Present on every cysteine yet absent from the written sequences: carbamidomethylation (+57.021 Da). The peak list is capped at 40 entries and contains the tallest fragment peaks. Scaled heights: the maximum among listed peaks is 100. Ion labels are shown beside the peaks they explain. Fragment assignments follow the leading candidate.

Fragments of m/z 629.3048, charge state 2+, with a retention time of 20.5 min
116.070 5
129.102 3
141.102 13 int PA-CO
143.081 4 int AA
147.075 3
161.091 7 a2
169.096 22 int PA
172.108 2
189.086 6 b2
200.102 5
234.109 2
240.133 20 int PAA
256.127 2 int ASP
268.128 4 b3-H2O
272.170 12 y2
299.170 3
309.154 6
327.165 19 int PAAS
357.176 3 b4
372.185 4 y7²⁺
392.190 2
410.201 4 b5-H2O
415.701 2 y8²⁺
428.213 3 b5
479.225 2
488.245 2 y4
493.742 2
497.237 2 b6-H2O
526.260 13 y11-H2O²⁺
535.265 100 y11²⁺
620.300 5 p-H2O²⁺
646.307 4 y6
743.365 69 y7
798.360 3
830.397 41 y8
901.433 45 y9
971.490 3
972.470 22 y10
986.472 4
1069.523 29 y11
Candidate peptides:
1) STPAASPSASEPR, very high, 99%
PTMs: none
Elemental formula: C51H84N16O21
Error: -3.7 ppm
Matched intensity: 91%
Bond coverage: 8 of 12
Source protein: F-box/WD repeat-containing protein 9 (FBXW9, Q5XUX1)
Species: Homo sapiens
Neutral mass: 1256.595 Da
Residues whose order the peaks leave open: S1-T2, S8-A9, S10-E11, P12-R13

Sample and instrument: Species of origin: Homo sapiens. Fragmentation: HCD.